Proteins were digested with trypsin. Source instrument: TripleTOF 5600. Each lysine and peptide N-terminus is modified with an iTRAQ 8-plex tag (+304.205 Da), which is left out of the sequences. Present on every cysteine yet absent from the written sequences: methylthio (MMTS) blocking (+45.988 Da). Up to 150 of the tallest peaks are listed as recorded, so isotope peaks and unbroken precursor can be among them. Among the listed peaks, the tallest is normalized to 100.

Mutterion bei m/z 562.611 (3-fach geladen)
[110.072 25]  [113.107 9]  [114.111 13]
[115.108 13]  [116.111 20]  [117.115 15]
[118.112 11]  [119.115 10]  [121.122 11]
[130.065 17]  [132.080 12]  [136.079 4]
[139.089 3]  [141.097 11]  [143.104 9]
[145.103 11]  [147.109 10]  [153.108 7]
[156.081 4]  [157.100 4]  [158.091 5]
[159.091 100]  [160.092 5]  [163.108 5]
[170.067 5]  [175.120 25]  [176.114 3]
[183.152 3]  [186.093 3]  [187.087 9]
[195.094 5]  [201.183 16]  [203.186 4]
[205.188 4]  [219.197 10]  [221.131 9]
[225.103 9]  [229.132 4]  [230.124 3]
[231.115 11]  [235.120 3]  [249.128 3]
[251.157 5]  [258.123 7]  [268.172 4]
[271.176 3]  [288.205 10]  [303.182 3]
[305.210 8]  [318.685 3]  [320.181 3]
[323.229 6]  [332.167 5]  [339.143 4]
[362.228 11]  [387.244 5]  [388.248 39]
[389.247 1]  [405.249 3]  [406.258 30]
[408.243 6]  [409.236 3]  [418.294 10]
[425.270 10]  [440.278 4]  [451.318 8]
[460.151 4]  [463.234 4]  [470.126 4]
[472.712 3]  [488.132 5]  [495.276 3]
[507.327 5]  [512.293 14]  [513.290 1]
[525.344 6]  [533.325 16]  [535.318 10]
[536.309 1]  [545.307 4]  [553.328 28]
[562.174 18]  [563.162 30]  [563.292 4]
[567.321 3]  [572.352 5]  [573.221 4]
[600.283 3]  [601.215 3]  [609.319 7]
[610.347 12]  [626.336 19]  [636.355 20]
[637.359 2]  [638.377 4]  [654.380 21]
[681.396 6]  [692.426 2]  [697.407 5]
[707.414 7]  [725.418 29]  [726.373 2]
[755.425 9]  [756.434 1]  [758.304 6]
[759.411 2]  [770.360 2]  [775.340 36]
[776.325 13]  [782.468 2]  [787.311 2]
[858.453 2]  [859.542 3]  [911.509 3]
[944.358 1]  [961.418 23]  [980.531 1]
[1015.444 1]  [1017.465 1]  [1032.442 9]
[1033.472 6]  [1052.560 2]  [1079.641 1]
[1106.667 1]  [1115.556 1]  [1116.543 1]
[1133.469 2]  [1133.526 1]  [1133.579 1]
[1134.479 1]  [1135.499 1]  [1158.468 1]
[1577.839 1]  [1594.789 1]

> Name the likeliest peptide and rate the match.
TFTAWCNSHLR [99%]

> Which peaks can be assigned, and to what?
imm H	110.07
reporter ion	113.11
reporter ion	114.11
reporter ion	115.11
reporter ion	116.11
reporter ion	117.12
reporter ion	118.11
reporter ion	119.12
reporter ion	121.12
y1-NH3	158.09
imm W	159.09
y1	175.12
internal-AW	258.12
y2-NH3	271.18
y2	288.21
internal-NSH	339.14
b1	406.26
y3-NH3	408.24
y3	425.27
y4-NH3	495.28
y4	512.29
a2	525.34
b2-H2O	535.32
b2	553.33
y5-NH3	609.32
y5	626.34
b3-H2O	636.36
b3-H2O M+1	637.36
b3	654.38
b4-H2O	707.41
b4	725.42
y6-NH3	758.30
y6	775.34
b5	911.51
y7	961.42
y8-NH3	1015.44
y8	1032.44

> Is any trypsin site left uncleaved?
No.

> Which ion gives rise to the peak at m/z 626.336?
Identity of m/z 626.336: y5 - the last 5 residues (NSHLR), charge 1+.

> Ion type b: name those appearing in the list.
b1, b2, b3, b4 and b5.